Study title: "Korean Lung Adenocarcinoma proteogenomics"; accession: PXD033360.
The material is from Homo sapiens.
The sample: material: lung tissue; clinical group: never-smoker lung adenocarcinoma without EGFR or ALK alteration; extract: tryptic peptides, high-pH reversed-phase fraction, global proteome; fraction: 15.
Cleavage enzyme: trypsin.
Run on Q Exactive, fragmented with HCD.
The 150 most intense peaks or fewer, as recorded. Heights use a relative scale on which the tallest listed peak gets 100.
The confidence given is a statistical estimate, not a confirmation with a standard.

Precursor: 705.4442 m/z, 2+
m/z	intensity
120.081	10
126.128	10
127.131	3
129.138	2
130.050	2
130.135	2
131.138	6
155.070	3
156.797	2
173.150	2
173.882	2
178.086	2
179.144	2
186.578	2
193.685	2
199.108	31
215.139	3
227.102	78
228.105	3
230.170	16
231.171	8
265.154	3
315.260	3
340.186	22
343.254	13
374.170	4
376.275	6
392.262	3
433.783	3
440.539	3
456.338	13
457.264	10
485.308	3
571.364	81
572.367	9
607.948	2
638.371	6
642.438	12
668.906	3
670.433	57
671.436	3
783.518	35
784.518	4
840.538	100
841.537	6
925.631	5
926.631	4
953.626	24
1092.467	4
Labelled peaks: 457.264 [y4], 343.254 [b1 +[+229.1629]-L], 456.338 [b2 +L], 571.364 [b3 +D], 670.433 [b4 +V], 783.518 [b5 +I], 840.538 [b6 +G], 953.626 [b7 +L], 315.260 [a1], 642.438 [a4], 925.631 [a7], 199.108 [internal-PE-CO], 227.102 [internal-PE], 340.186 [internal-LPE], 230.170 [intact tag], 126.128 [reporter], 127.131 [reporter], 129.138 [reporter], 130.135 [reporter], 131.138 [reporter], 228.105 [internal-PE 13C], 572.367 [b3 13C], 671.436 [b4 13C], 784.518 [b5 13C], 841.537 [b6 13C], 926.631 [a7 13C]
Peptide call: [+229.1629]-LLDVIGLPELV
How sure: confident
Molecular formula: C64[13C]4H117N12[15N]O18
Calculated monoisotopic mass: 1408.8744 Da
Matched intensity: 88%
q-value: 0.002
Protein's organism: Homo sapiens
Observed mass: 1408.874 Da